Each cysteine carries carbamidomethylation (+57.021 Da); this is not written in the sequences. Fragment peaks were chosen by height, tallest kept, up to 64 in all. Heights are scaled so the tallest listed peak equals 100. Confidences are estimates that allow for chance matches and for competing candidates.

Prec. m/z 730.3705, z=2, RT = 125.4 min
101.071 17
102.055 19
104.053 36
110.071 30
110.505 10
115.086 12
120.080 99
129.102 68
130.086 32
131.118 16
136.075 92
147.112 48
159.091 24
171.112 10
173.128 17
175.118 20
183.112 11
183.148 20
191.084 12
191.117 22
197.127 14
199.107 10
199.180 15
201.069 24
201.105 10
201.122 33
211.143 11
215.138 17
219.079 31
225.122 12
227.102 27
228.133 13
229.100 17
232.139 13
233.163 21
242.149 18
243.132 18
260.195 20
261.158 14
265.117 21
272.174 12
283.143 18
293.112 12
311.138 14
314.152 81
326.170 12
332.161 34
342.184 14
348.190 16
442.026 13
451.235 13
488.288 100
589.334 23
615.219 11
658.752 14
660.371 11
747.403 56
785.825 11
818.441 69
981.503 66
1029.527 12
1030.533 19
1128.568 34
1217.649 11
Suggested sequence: MSLFYASATPMLK [0.99]
Modified residues: none
Molecular formula: C67H106N14O18S2
Mass error: +0.9 ppm
Share of listed intensity explained: 69%
Stretches of unproven order: M1-S2, P10-M11
Assignments: 104.053 Imm-M, 120.080 Imm-F, 129.102 y1-H2O, 130.086 y1-NH3, 136.075 Imm-Y, 147.112 y1, 171.112 int(TP-CO), 173.128 int(SL-CO), 183.112 int(SL-H2O), 191.084 a2, 199.107 int(TP), 201.069 b2-H2O, 201.105 int(PM-CO), 201.122 int(SL), 219.079 b2, 229.100 int(PM), 233.163 int(LF-CO), 260.195 y2, 261.158 int(LF), 283.143 int(FY-CO), 311.138 int(FY), 314.152 b3-H2O, 332.161 b3, 342.184 int(PML), 348.190 int(SLF), 488.288 y4, 589.334 y5, 660.371 y6, 747.403 y7, 818.441 y8, 981.503 y9, 1128.568 y10

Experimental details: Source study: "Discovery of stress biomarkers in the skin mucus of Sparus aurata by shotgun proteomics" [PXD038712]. The material is from Sparus aurata. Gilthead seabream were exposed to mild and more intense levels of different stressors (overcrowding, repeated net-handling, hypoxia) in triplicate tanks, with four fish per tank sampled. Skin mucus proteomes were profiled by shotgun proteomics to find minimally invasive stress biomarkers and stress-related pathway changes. Digestion protease: trypsin. Analysis was carried out on Q Exactive.